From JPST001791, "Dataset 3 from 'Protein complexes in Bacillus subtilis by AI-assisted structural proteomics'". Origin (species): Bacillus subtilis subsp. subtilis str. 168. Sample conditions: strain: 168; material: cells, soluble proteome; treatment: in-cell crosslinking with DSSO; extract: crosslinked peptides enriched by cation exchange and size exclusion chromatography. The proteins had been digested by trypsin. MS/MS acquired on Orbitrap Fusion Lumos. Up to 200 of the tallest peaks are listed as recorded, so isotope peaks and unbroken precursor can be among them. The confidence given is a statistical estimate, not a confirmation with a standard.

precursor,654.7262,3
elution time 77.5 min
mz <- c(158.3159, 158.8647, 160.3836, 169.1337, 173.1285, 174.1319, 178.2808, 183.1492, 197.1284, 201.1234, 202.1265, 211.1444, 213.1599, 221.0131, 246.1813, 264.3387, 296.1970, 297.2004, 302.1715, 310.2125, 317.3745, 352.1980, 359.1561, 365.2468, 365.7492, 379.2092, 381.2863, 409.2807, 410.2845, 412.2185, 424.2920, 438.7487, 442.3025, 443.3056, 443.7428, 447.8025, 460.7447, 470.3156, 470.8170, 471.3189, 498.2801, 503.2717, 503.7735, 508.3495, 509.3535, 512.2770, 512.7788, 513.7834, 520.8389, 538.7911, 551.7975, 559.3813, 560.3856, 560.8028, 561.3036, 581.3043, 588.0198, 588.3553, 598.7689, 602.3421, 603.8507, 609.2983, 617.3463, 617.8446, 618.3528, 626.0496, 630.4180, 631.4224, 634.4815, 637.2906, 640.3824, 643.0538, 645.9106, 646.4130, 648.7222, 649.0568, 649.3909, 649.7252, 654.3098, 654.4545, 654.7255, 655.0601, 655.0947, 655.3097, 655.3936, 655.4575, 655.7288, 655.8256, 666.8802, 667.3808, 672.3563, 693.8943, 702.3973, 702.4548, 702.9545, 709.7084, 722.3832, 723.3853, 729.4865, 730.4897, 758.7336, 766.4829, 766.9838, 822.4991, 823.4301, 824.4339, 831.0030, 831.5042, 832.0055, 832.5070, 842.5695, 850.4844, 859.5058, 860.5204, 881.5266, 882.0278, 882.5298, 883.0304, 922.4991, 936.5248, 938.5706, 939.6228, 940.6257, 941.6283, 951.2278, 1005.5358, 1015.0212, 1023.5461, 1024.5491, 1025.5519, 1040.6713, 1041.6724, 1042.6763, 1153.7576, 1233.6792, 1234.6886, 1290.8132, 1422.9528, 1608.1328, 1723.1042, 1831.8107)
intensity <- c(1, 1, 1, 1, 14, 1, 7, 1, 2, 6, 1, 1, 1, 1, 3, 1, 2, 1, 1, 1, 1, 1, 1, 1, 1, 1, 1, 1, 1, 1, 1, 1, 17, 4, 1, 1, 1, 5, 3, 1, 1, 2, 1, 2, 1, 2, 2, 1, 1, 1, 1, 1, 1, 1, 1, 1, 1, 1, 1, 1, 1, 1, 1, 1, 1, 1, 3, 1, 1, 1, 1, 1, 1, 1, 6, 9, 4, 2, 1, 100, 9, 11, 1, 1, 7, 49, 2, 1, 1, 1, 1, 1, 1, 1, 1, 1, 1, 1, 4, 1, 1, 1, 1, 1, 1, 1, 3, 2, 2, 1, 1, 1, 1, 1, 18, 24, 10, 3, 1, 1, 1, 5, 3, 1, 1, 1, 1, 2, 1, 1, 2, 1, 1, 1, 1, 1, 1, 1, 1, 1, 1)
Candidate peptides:
* SLTEQLHITPLVASLLVK	0.99
Molecular formula: C90H156N22O26 | Monoisotopic mass: 1961.1561 Da | Share of listed intensity explained: 48% | Bond coverage: 13 of 17 | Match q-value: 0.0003 | Protein's organism: Bacillus subtilis | Measured neutral mass: 1961.157 Da | Order not fixed by the main ion series: S1-L2, S14-L16, V17-K18
Identified fragments:
| m/z | ion |
|---|---|
| 882.0278 | y16 2+ iso1 |
| 881.5266 | y16 2+ |
| 173.1285 | a2 |
| 655.0601 | parent 3+ iso1 |
| 882.5298 | y16 2+ iso2 |
| 649.0568 | parent-NH3 3+ |
| 654.7255 | parent 3+ |
| 655.3936 | parent 3+ iso2 |
| 648.7222 | parent-H2O 3+ |
| 201.1234 | b2 |
| 939.6228 | y9 |
| 470.3156 | y9 2+ |
| 649.3909 | parent-NH3 3+ iso1 |
| 729.4865 | y7 |
| 883.0304 | y16 2+ iso3 |
| 831.0030 | y15 2+ |
| 630.4180 | y6 |
| 470.8170 | y9 2+ iso1 |
| 940.6257 | y9 iso1 |
| 246.1813 | y2 |
| 649.7252 | parent-NH3 3+ iso2 |
| 1023.5461 | b9 |
| 655.7288 | parent 3+ iso3 |
| 503.2717 | b9-H2O 2+ |
| 512.2770 | b9 2+ |
| 831.5042 | y15 2+ iso1 |
| 1040.6713 | y10 |
| 832.0055 | y15 2+ iso2 |
| 512.7788 | b9 2+ iso1 |
| 730.4897 | y7 iso1 |
| 559.3813 | y5 |
| 1041.6724 | y10 iso1 |
| 1024.5491 | b9 iso1 |
| 560.8028 | b10 2+ |
| 1233.6792 | b11 |
| 842.5695 | y8 |
| 667.3808 | b12 2+ iso1 |
| 302.1715 | b3 |
| 666.8802 | b12 2+ |
| 174.1319 | a2 iso1 |
| 645.9106 | y12 2+ |
| 617.3463 | b11 2+ |
| 310.2125 | internal PLV |
| 646.4130 | y12 2+ iso1 |
| 941.6283 | y9 iso2 |
| 471.3189 | y9 2+ iso2 |
| 631.4224 | y6 iso1 |
| 922.4991 | b8 |
| 702.9545 | y13 2+ iso1 |
| 503.7735 | b9-H2O 2+ iso1 |
| 832.5070 | y15 2+ iso3 |
| 1153.7576 | y11 |
| 617.8446 | b11 2+ iso1 |
| 1025.5519 | b9 iso2 |
| 702.4548 | y13 2+ |
| 561.3036 | b10 2+ iso1 |
| 211.1444 | internal PL |
| 1290.8132 | y12 |
| 702.3973 | b13 2+ |
| 365.2468 | y7 2+ |
| 1005.5358 | b9-H2O |
| 1234.6886 | b11 iso1 |
| 183.1492 | internal PL-CO |
| 213.1599 | internal LV |
| 359.1561 | internal TEQ |
| 850.4844 | b16-NH3 2+ |
| 672.3563 | b6 |
| 560.3856 | y5 iso1 |
| 766.4829 | y14 2+ |
| 202.1265 | b2 iso1 |
| 551.7975 | b10-H2O 2+ |
| 520.8389 | y10 2+ |
| 1042.6763 | y10 iso2 |
| 352.1980 | internal HIT |
| 588.0198 | y16 3+ |
| 365.7492 | y7 2+ iso1 |
| 379.2092 | internal QLH |